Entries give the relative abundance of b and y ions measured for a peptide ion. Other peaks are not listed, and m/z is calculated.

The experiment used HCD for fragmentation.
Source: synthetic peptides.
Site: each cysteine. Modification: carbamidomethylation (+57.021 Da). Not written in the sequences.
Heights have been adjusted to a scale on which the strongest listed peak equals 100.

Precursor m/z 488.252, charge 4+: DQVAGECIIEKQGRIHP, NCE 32
116.071 (84) "y1"
244.093 (100) "b2"
253.130 (7) "y2"
343.161 (13) "b3"
418.248 (7) "y7++"
450.915 (12) "y11+++"
482.770 (13) "y8++"
493.929 (5) "y12+++"
512.937 (35) "y13+++"
536.616 (48) "y14+++"
539.312 (35) "y9++"
569.638 (7) "y15+++"
579.336 (7) "y5"
595.854 (20) "y10++"
612.312 (11) "b16+++"
612.325 (11) "y16+++"
675.869 (31) "y11++"
707.395 (7) "y6"
740.390 (9) "y12++"
768.901 (46) "y13++"
804.420 (34) "y14++"
835.490 (2) "y7"
964.532 (4) "y8"
1077.616 (2) "y9"

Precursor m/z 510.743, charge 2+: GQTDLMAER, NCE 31
175.119 (25) "y1"
186.087 (47) "b2"
287.135 (10) "b3"
304.162 (10) "y2"
375.199 (38) "y3"
482.232 (4) "y8++"
506.239 (76) "y4"
619.323 (59) "y5"
734.350 (50) "y6"
835.398 (100) "y7"

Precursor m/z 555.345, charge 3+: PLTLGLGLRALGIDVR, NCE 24
211.144 (19) "b2"
274.187 (37) "y2"
312.192 (8) "b3"
425.276 (4) "b4"
450.275 (1) "y8++"
461.298 (1) "b9++"
482.297 (2) "b5"
496.816 (2) "b10++"
506.817 (1) "y9++"
535.327 (5) "y10++"
553.358 (4) "b11++"
559.320 (2) "y5"
581.869 (1) "b12++"
591.870 (4) "y11++"
595.381 (2) "b6"
620.380 (24) "y12++"
638.411 (2) "b13++"
676.922 (17) "y13++"
695.924 (36) "b14++"
727.446 (100) "y14++"
743.441 (1) "y7"
765.487 (1) "b8"
783.988 (17) "y15++"

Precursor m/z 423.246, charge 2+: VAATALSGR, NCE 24
171.113 (62) "b2"
175.119 (1) "y1"
232.140 (3) "y2"
242.150 (16) "b3"
302.674 (3) "y6++"
319.172 (15) "y3"
338.193 (4) "y7++"
343.198 (5) "b4"
414.235 (21) "b5"
432.257 (28) "y4"
503.294 (37) "y5"
527.319 (1) "b6"
604.341 (47) "y6"
675.378 (100) "y7"
746.416 (35) "y8"